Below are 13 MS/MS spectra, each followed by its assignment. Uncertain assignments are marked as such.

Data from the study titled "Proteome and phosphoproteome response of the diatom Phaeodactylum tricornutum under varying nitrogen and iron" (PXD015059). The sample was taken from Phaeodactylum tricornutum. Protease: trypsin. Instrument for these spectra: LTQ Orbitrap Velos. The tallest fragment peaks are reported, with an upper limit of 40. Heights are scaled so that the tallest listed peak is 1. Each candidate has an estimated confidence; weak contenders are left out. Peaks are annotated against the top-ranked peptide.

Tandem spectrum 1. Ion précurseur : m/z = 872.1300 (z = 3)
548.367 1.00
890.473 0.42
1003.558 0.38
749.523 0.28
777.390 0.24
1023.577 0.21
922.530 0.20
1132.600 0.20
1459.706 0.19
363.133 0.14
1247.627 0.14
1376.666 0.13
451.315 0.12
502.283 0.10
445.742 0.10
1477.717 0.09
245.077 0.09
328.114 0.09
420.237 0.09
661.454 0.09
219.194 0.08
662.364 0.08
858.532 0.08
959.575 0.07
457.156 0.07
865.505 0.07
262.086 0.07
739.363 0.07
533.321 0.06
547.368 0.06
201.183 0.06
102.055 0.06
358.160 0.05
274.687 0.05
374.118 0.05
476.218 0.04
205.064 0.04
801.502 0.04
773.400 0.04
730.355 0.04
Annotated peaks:
102.055: immonium E
205.064: int. GM(ox)
245.077: int. ED
262.086: int. GGM(ox)
274.687: y2++
358.160: int. IED
363.133: int. TGGM(ox)
374.118: int. EDE
420.237: b1
451.315: y1
533.321: b2
548.367: y2
661.454: y3
662.364: b3
777.390: b4
858.532: y6-CH4SO
865.505: y5
890.473: b5
922.530: y6
959.575: y7-CH4SO
1003.558: b6
1023.577: y7
1132.600: b7
1247.627: b8
1376.666: b9
1459.706: b10-H2O
1477.717: b10
Sequence: (itraq8)-DIEDLIEDETITGGM(ox)IPK(itraq8) selected as M+1, 0.99
PTMs: an iTRAQ 8-plex tag on the N-terminus, oxidation on M15 and an iTRAQ 8-plex tag on K18; Protein: acetylglutamate kinase (PTTT1_LOCUS5746, A0A8J9S0A4); Measured neutral mass: 2613.368 Da (M+1 peak)

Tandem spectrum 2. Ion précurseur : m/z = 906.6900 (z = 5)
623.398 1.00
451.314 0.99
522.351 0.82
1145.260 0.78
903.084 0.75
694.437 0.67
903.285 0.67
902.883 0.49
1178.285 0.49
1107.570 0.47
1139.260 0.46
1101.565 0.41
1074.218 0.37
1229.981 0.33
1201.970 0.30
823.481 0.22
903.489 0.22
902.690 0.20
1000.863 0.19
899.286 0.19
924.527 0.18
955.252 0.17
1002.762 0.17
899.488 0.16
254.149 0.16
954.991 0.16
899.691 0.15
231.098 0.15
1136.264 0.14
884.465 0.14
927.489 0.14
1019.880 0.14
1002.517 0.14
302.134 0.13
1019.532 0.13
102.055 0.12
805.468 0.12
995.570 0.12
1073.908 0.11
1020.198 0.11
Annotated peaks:
102.055: immonium E
231.098: int. TE
302.134: int. ATE
451.314: y1
522.351: y2
623.398: y3
694.437: y4
805.468: y5-H2O
823.481: y5
902.690: parent-H2O^5
902.883: parent-NH3^5
903.084: parent-NH3^5 iso1
903.285: parent-NH3^5 iso2
903.489: y22+++
924.527: y6
995.570: y7
1019.532: b24+++
1073.908: b25+++
1107.570: b26+++
1145.260: b27+++
1178.285: b28+++
1201.970: b29+++
Sequence: (itraq8)-ILVSVQEELIDEFTHSAYQLHELGYTLVATEATAK(itraq8) selected as M+2, 0.80
Measured neutral mass: 4528.414 Da (M+2 peak)

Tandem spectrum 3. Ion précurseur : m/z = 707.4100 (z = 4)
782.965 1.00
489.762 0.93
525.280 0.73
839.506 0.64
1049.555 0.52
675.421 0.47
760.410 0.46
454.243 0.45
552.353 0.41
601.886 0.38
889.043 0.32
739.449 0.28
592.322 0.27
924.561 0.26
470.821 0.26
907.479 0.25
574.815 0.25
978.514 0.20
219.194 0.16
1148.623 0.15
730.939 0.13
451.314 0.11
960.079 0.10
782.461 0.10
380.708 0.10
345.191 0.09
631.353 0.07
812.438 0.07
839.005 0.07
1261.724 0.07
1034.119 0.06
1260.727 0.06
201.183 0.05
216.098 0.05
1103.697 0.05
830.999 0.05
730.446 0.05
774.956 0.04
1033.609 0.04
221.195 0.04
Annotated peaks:
216.098: int. SQ
451.314: y1
470.821: y3++
552.353: y4++
592.322: b3
601.886: y5++
675.421: y6++
730.939: y7-NH3++
739.449: y7++
760.410: b5
782.965: y8++
830.999: y9-NH3++
839.506: y9++
889.043: y10++
907.479: b6
924.561: y11++
960.079: y12++
978.514: b7
1033.609: y13++
1034.119: y13++ iso1
1049.555: b8
1103.697: y4
1148.623: b9
Sequence: (itraq8)-ASEPAFAAVLSQFVYGK(itraq8)K(itraq8) selected as M+1, 0.99
PTMs: an iTRAQ 8-plex tag on the N-terminus, an iTRAQ 8-plex tag on K17 and an iTRAQ 8-plex tag on K18; Protein: Phosphoenolpyruvate/phosphate translocator (Tpt1, Q84XB7); Measured neutral mass: 2825.611 Da (M+1 peak)

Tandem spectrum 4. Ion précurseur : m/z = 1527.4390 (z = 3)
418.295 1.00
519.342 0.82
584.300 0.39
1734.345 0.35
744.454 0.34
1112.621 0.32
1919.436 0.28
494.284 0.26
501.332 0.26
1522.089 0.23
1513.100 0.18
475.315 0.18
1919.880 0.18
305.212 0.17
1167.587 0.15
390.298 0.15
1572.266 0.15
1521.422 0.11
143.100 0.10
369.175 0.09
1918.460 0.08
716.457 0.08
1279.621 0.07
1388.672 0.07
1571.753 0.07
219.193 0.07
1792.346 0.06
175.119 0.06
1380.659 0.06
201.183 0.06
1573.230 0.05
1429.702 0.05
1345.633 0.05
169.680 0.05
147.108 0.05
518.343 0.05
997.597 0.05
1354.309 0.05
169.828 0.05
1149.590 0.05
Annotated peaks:
175.119: y1
305.212: tag ion
369.175: int. PGVD
390.298: a1
418.295: b1
494.284: y3
501.332: b2-H2O
519.342: b2
584.300: y9++
716.457: a4
744.454: b4
997.597: b7
1112.621: b8
1149.590: y9-H2O
1167.587: y9
1429.702: y25++
1521.422: parent-NH3+++
1571.753: y29++
1572.266: y29++ iso1
1734.345: y32++
Sequence: (itraq8)-ITPQPGVDPVEAAAAVAGESSTATWTVVWTDLLTAC(cam)DRYR selected as M+1, 0.90
PTMs: an iTRAQ 8-plex tag on the N-terminus and carbamidomethylation on C36; Protein: Ribulose bisphosphate carboxylase large chain (rbcL, Q9TK52); Measured neutral mass: 4579.295 Da (M+1 peak)

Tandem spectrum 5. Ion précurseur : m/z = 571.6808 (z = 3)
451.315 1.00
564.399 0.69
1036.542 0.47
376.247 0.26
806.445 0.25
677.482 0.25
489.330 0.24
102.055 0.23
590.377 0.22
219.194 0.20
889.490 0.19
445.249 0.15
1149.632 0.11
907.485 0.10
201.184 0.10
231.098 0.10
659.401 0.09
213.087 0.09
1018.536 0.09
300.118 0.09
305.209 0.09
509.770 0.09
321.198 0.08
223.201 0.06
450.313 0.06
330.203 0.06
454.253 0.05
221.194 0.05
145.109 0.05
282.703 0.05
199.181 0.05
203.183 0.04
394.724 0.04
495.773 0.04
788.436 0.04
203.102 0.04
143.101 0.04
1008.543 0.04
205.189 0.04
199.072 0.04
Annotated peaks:
102.055: immonium E
203.102: int. ET-CO
213.087: int. ET-H2O
231.098: int. ET
282.703: y2++
305.209: tag ion
376.247: b1
451.315: y1
489.330: b2
564.399: y2
590.377: b3
659.401: b4-H2O
677.482: y3
788.436: b5-H2O
806.445: b5
889.490: b6-H2O
1008.543: a7
1018.536: b7-H2O
1036.542: b7
1149.632: b8
Sequence: (itraq8)-ALTSETQ(deam)LLK(itraq8), 0.85
PTMs: an iTRAQ 8-plex tag on the N-terminus, deamidation on Q7 and an iTRAQ 8-plex tag on K10; Precursor error: +1.4 ppm; Protein: Uncharacterized protein (PTTT1_LOCUS47041, A0A8J9SHR0); Measured neutral mass: 1712.021 Da

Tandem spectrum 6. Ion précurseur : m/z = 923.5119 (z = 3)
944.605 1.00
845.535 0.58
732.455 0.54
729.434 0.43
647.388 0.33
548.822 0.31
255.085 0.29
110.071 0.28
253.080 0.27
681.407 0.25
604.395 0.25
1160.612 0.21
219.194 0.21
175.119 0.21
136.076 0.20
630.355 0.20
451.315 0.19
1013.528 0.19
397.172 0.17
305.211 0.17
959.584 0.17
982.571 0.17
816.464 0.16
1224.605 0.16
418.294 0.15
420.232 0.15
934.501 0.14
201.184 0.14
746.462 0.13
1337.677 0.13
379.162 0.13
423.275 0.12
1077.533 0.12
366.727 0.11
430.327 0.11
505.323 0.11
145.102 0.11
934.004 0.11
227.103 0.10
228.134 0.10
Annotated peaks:
175.119: y1
228.134: int. VQ
305.211: tag ion
505.323: b2
604.395: b3
630.355: y5
729.434: y6
732.455: b4
816.464: y7
845.535: b5
944.605: b6
1013.528: y9-CH4SO
1077.533: y9
1224.605: y10
1337.677: y11
Sequence: (itraq8)-SLVQLVPQSTALFNM(ox)SVLENVR selected as M+3, 0.95
PTMs: an iTRAQ 8-plex tag on the N-terminus and oxidation on M15; Protein: Uncharacterized protein (PTTT1_LOCUS4792, A0A8J9RZY5); Measured neutral mass: 2767.514 Da (M+3 peak)

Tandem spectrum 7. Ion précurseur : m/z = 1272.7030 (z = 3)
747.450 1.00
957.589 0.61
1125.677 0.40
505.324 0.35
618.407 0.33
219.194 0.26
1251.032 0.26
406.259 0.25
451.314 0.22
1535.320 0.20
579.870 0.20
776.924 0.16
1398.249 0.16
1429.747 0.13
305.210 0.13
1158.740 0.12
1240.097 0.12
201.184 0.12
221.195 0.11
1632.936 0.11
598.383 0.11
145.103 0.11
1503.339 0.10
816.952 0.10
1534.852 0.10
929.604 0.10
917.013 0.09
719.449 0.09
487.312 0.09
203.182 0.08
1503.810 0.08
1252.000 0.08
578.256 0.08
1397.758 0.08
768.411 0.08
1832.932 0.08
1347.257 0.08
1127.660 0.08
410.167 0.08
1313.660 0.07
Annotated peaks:
305.210: tag ion
406.259: b1
451.314: y1
487.312: b2-H2O
505.324: b2
579.870: y4++
598.383: y2
618.407: b3
747.450: b4
816.952: y8++
917.013: y10++
957.589: b6
1125.677: b8
1158.740: y4
1251.032: parent-CH4SO+++
1397.758: y20-CH4SO++
1398.249: y20-CH4SO++ iso1
1429.747: y20++
1534.852: b12-H2O
Sequence: (itraq8)-TVLQ(deam)PLPAPDNTIVM(ox)ATVTEEDK(itraq8)QFK(itraq8) selected as M+1, 0.90
PTMs: an iTRAQ 8-plex tag on the N-terminus, deamidation on Q4, oxidation on M15, an iTRAQ 8-plex tag on K23 and an iTRAQ 8-plex tag on K26; Protein: 60S ribosomal protein L13 (PTTT1_LOCUS20560, A0A8J9X4C2); Measured neutral mass: 3815.087 Da (M+1 peak)

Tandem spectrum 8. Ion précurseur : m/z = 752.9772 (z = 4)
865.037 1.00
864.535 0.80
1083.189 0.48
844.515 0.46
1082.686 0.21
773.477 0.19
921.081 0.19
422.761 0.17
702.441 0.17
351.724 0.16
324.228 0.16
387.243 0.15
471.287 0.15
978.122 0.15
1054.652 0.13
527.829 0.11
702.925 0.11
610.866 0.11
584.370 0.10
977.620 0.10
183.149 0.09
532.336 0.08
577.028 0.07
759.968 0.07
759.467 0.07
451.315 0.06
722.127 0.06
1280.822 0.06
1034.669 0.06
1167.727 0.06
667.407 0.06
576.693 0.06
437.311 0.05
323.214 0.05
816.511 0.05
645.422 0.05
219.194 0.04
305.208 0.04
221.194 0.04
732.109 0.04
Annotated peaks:
324.228: int. PLL
437.311: int. PLLL
451.315: y1
532.336: b3
576.693: y14+++
577.028: y14+++ iso1
610.866: y9++
645.422: b4
667.407: y10++
702.441: b5
702.925: y11++
722.127: y18+++
759.467: y12++
759.968: y12++ iso1
773.477: b6
844.515: b7
864.535: y14++
865.037: y14++ iso1
921.081: y15++
977.620: y16++
978.122: y16++ iso1
1054.652: b9
1082.686: y18++
1083.189: y18++ iso1
1167.727: b10
1280.822: b11
Sequence: (itraq8)-GVALGAAPLLLPLLALGAGRDVLTK(itraq8) selected as M+1, 0.99
PTMs: an iTRAQ 8-plex tag on the N-terminus and an iTRAQ 8-plex tag on K25; Protein: Uncharacterized protein (PTTT1_LOCUS9473, A0A8J9SXT2); Measured neutral mass: 3007.880 Da (M+1 peak)

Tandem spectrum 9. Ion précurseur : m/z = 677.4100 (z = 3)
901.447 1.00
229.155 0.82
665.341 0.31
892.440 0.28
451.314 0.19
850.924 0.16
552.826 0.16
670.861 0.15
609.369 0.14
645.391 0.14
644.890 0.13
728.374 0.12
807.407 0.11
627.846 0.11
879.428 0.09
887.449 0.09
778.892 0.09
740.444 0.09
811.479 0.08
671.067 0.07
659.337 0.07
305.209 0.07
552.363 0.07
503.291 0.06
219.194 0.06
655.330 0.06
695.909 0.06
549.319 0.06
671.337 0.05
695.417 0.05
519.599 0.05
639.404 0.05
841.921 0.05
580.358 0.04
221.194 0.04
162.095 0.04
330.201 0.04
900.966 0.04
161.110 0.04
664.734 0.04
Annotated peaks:
451.314: y1
503.291: b6++
552.363: y2
552.826: b7++
609.369: b8++
639.404: y3
644.890: b9++
645.391: b9++ iso1
671.067: parent-NH3+++
695.417: b10++
740.444: y4
811.479: y5
Sequence: (itraq8)-RVNPAYVIATSTK(itraq8) selected as M+2, 0.99
PTMs: an iTRAQ 8-plex tag on the N-terminus and an iTRAQ 8-plex tag on K13; Protein: 60S ribosomal protein L6 (PTTT1_LOCUS46281, A0A8J9TCI9); Measured neutral mass: 2029.208 Da (M+2 peak)

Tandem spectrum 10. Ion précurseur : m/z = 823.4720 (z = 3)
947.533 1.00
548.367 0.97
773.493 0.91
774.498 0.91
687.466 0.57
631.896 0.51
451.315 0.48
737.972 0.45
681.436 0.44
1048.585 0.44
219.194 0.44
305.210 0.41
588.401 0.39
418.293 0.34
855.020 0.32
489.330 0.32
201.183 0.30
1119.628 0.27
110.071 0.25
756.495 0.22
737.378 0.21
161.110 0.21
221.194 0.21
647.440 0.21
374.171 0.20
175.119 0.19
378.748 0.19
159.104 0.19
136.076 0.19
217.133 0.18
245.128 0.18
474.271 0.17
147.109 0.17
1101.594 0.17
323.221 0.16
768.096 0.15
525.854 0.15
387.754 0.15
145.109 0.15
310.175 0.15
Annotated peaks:
136.076: immonium Y
175.119: y1
305.210: tag ion
418.293: b1
474.271: y8++
489.330: b2
588.401: b3
687.466: b4
756.495: b5-H2O
774.498: b5
947.533: y8
1048.585: y9
1101.594: y10-H2O
1119.628: y10
Sequence: (itraq8)-LAVVSPFQTTATPLTYQGLR selected as M+1, 0.90
PTMs: an iTRAQ 8-plex tag on the N-terminus; Protein: AMP-dependent synthetase/ligase domain-containing protein (PTTT1_LOCUS19105, A0A8J9S5J4); Measured neutral mass: 2467.394 Da (M+1 peak)

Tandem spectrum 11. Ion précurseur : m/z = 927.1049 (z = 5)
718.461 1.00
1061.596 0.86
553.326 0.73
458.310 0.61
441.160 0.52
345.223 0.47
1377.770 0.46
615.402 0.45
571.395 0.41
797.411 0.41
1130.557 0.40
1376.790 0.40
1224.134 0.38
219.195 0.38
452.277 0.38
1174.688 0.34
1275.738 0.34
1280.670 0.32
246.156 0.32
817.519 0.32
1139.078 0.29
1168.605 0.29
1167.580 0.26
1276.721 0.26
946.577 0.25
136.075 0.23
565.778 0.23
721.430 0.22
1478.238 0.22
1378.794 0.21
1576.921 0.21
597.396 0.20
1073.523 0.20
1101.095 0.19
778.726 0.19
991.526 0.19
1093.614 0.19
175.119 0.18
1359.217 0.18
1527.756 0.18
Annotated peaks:
136.075: immonium Y
175.119: y1
246.156: y2
345.223: y3
452.277: b1
458.310: y4
553.326: b2
571.395: y5
718.461: y6
797.411: b4
817.519: y7
946.577: y8
1061.596: y9
1073.523: b6
1130.557: b7
1139.078: b14++
1167.580: b15++
1174.688: y10
1224.134: b16++
1275.738: y11
1280.670: b17++
1359.217: b19-NH3++
1376.790: y12
1576.921: y14
Sequence: (itraq8)-FTPM(ox)FEGLDEEIDK(itraq8)GIISSYGVSITTLDEVFLLVAR selected as M+2, 0.95
PTMs: an iTRAQ 8-plex tag on the N-terminus, oxidation on M4 and an iTRAQ 8-plex tag on K14; Protein: Uncharacterized protein (PTTT1_LOCUS16745, A0A8J9SJL1); Measured neutral mass: 4630.488 Da (M+2 peak)

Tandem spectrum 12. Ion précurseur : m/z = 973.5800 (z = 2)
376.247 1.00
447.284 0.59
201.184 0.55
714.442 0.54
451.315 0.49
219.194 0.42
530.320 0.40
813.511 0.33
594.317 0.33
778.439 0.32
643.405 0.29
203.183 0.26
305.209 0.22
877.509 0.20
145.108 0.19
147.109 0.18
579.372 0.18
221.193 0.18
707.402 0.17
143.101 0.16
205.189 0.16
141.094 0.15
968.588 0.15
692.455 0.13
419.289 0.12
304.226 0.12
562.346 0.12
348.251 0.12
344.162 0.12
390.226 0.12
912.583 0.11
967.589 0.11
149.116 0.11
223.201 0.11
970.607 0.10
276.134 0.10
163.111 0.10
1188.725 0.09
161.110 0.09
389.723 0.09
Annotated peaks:
276.134: int. GFA
305.209: tag ion
348.251: a1
376.247: b1
419.289: a2
447.284: b2
451.315: y1
530.320: b3-CH4SO
562.346: y2-NH3
579.372: y2
594.317: b3
643.405: b4-CH4SO
692.455: y3
707.402: b4
714.442: b5-CH4SO
778.439: b5
813.511: b6-CH4SO
877.509: b6
967.589: y6
968.588: y6 iso1
Sequence: (itraq8)-AAM(ox)LAVVGFALQK(itraq8) selected as M+3, 0.99
PTMs: an iTRAQ 8-plex tag on the N-terminus, oxidation on M3 and an iTRAQ 8-plex tag on K13; Protein: Uncharacterized protein (PTTT1_LOCUS32895, A0A8J9X8U2); Measured neutral mass: 1945.145 Da (M+3 peak)

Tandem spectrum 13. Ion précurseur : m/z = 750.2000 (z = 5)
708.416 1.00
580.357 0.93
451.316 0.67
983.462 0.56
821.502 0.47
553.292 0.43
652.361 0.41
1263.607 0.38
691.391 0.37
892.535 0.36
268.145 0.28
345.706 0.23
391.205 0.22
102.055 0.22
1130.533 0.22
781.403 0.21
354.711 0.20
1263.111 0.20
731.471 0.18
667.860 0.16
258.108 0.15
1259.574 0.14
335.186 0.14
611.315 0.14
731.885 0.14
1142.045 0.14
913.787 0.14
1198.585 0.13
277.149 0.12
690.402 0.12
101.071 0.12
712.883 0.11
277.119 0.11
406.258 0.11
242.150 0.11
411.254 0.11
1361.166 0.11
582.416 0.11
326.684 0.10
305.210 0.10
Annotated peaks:
101.071: immonium Q
102.055: immonium E
242.150: int. QI
258.108: int. EQ
277.119: int. FE
305.210: tag ion
345.706: y3-H2O++
354.711: y3++
406.258: b1
411.254: y4++
451.316: y1
553.292: b2
580.357: y2
652.361: b3
690.402: y3-H2O
691.391: y3-NH3
708.416: y3
781.403: b4
821.502: y4
892.535: y5
983.462: b6
1130.533: b7
1142.045: b17++
1198.585: b18++
1259.574: b8
1263.111: b19++
1263.607: b19++ iso1
1361.166: b21-H2O++
Sequence: (itraq8)-TM(ox)VESDFEQIGQFLHEALEITLAIQEK(itraq8) selected as M+3, 0.99
PTMs: an iTRAQ 8-plex tag on the N-terminus, oxidation on M2 and an iTRAQ 8-plex tag on K27; Protein: Serine hydroxymethyltransferase (PTTT1_LOCUS44092, A0A8J9TKJ8); Measured neutral mass: 3745.964 Da (M+3 peak)